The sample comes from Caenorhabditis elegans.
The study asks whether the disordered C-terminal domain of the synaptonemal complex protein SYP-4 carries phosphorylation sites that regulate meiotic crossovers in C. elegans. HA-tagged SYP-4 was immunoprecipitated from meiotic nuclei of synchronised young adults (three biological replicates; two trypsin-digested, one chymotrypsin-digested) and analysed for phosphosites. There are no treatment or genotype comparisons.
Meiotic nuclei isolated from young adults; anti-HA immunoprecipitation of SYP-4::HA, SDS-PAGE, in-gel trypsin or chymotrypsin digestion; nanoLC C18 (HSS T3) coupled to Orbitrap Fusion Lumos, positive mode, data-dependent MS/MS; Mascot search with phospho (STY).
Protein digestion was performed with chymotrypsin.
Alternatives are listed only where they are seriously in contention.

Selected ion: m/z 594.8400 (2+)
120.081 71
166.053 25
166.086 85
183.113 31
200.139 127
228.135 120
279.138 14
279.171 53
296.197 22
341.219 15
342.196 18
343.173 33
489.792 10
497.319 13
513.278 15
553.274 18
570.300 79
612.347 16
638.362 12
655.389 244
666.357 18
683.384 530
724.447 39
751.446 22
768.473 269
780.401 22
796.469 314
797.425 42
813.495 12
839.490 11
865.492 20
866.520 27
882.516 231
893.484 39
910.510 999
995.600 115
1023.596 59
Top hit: ADRIGGLINIF [firm]
PTMs: none | Elemental formula: C54H89N15O15 | Precursor mass error: -0.7 ppm | Explained intensity: 91% | Bonds covered: 7 of 10 | Protein match: Ribosomal RNA processing protein 1 homolog (rrp-1, Q18674) | Protein positions: 73-83 | Measured neutral mass: 1187.665 Da | Residues the ladder does not order: A1-R3, I4-G5
Peak annotations: b9 = 910.51 | b7 = 683.38 | b8 = 796.47 | a8 = 768.47 | a7 = 655.39 | a9 = 882.52 | internal-IN-CO = 200.14 | internal-IN = 228.14 | a10 = 995.60 | y1 = 166.09 | b6 = 570.30 | immonium F = 120.08 | b10 = 1023.60 | y2 = 279.17 | b9-NH3 = 893.48 | b3 = 343.17 | b7-NH3 = 666.36 | b7(2+) = 342.20 | b6-NH3 = 553.27 | internal-LIN = 341.22 | b5 = 513.28